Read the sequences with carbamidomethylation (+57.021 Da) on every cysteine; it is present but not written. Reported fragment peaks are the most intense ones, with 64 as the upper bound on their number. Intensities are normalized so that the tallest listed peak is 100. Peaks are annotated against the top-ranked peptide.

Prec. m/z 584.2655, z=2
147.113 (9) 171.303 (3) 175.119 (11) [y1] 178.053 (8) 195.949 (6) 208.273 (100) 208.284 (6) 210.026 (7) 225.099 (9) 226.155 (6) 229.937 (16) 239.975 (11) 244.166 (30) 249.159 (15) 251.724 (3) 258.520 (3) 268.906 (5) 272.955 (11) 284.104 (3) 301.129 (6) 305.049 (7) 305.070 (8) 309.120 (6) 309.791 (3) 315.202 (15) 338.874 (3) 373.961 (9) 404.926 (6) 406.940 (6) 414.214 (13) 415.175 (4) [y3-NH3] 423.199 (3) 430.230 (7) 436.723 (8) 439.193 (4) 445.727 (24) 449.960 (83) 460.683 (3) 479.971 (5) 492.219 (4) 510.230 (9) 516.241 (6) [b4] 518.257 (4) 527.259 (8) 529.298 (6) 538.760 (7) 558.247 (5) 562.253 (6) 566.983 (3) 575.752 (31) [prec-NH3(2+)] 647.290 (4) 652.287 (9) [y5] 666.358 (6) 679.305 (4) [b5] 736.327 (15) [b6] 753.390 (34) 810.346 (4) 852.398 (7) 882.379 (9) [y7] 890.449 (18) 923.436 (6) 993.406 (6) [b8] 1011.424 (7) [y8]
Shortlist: {"RETEYGPCR": "strong, 90%"}
PTMs: only the fixed ones
Elemental formula: C47H74N16O17S
Theoretical neutral mass: 1166.5139 Da
Bonds covered: 6 of 8
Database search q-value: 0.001
Taxon: Mus musculus
Observed mass: 1166.516 Da
Apparently also in the isolation window: IYHSHVDAPK, 2+, precursor 583.80. Ions: y1 147.113, y2 244.166, y3 315.202, b3 414.214, y4 430.230, y5 529.298, y6 666.358, y7 753.390, b7 852.398, y8 890.449, b8 923.436

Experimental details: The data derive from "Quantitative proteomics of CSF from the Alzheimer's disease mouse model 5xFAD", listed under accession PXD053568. Species of origin: Mus musculus. Experimental condition: material: cerebrospinal fluid. Digestion protease: trypsin. Which instrument and fragmentation? Q Exactive HF and HCD.